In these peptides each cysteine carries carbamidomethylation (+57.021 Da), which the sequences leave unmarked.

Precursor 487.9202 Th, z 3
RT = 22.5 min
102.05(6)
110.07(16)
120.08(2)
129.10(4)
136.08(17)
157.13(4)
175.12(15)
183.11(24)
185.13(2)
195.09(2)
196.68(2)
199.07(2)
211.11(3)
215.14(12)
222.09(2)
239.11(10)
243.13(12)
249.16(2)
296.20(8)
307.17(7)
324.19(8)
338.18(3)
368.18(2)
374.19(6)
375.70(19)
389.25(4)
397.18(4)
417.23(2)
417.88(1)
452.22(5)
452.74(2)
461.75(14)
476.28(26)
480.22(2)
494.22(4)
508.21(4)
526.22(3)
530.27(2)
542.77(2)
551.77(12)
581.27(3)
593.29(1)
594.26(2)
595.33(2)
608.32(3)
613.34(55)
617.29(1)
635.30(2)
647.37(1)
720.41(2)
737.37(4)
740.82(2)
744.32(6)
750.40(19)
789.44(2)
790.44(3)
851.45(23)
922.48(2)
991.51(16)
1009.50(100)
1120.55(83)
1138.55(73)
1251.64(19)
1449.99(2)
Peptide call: [-17.0265]-QVIESATHHSTLR (99%)
Mods: cyclisation to pyroglutamate on the N-terminus
Error: +1.1 ppm
Cleavages seen: 9 of 12
Protein: Conserved oligomeric Golgi complex subunit 8 (SMACR_00477, A0A8S9A383)
Position in protein: 70-82
Taxon: Sordaria macrospora
Identified fragments: 110.07 [immonium H], 175.12 [y1], 183.11 [a2], 211.11 [b2], 215.14 [internal TL], 239.11 [internal TH], 243.13 [internal IE], 296.20 [a3], 307.17 [y5^2], 324.19 [b3], 375.70 [y6^2], 389.25 [y3], 397.18 [internal SATH], 417.23 [y7-H2O^2], 417.88 [y11^3], 452.74 [y8-H2O^2], 461.75 [y8^2], 476.28 [y4], 595.33 [y5-H2O], 613.34 [y5], 750.40 [y6], 851.45 [y7], 922.48 [y8], 991.51 [y9-H2O], 1120.55 [y10-H2O], 1138.55 [y10], 1251.64 [y11]

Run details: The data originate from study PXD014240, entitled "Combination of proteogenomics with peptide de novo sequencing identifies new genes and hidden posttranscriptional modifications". The specimen is from Sordaria macrospora. The peptides result from digestion with trypsin.